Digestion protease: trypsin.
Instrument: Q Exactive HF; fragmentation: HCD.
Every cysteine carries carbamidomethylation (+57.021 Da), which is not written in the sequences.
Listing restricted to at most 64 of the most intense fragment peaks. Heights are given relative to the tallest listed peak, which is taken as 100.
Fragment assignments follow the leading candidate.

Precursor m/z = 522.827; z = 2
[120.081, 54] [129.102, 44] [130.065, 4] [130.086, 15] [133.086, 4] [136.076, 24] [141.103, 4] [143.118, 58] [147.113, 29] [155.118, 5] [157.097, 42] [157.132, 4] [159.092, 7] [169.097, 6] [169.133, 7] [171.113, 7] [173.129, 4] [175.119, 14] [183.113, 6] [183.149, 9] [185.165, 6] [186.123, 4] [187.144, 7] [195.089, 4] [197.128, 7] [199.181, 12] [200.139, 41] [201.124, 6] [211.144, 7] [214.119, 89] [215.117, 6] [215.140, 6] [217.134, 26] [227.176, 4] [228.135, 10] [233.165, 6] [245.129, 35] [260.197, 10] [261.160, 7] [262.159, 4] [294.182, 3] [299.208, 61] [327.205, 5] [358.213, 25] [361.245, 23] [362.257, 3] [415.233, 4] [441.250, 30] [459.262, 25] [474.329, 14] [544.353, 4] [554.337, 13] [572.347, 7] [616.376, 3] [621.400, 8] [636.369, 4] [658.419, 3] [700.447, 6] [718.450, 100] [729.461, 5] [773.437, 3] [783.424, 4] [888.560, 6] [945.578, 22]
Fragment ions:
718.450 y6
214.119 b3
299.208 a4
143.118 int GI-CO
120.081 imm. F
129.102 a2
157.097 b2
245.129 int PF
147.113 y1
217.134 int PF-CO
459.262 int PFLT
358.213 int IPF
361.245 y3
945.578 y9
130.086 y1-NH3
474.329 y4
228.135 int GGI
260.197 y2
183.149 int IP-CO
621.400 y5
572.347 int PFLTI
211.144 int IP
187.144 int LT-CO
171.113 int GI
197.128 int LT-H2O
261.160 int FL
888.560 y8
215.140 int LT
233.165 int FL-CO
327.205 b4
415.233 int GIPF
186.123 a3
Likeliest peptide: VGGIPFLTIK
Assignment confidence: very strong, 99%
Close rivals: none
Molecular formula: C51H85N11O12; Monoisotopic mass: 1043.6379 Da; Intensity explained: 75%; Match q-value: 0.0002